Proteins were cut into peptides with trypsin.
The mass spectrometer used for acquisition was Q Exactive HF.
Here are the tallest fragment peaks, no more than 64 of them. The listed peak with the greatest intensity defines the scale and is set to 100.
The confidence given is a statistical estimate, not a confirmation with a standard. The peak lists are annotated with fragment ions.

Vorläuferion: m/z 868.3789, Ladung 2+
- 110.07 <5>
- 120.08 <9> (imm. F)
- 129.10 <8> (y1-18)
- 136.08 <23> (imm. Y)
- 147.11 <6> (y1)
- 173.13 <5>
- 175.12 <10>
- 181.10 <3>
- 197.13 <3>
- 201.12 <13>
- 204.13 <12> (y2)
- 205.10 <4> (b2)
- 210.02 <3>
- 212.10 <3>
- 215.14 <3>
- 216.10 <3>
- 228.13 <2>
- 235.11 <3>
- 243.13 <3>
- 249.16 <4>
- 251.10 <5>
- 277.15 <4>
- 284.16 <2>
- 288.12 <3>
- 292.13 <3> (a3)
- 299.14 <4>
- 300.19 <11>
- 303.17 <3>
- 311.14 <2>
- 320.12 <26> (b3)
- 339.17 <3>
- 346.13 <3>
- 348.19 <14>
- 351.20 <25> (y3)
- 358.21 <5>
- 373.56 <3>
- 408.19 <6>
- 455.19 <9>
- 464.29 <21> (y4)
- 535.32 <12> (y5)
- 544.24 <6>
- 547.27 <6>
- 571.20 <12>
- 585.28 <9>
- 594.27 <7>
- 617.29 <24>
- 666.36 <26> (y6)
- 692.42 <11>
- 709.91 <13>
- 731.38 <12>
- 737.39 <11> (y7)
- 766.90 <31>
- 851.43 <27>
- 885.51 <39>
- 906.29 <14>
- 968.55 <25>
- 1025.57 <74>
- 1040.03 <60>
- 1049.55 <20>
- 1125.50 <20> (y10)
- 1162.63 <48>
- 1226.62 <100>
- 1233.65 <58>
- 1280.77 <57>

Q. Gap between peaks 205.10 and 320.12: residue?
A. Peak-to-peak difference 115.02; matches aspartate (D), residue mass 115.03.

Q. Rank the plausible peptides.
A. FGDYQC[+57.0215]NNAMALFGK
Posterior probability: 0.99
Could also be: none in contention

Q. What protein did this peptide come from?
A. arginine--tRNA ligase (PPAR00522_LOCUS6574, A0A6U0UU46, Polytomella parva), residues 43 to 57.

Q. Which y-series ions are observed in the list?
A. y1, y2, y3, y4, y5, y6, y7 and y10.

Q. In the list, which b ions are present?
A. b2 and b3.

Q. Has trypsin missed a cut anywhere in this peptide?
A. Missed cleavages: none.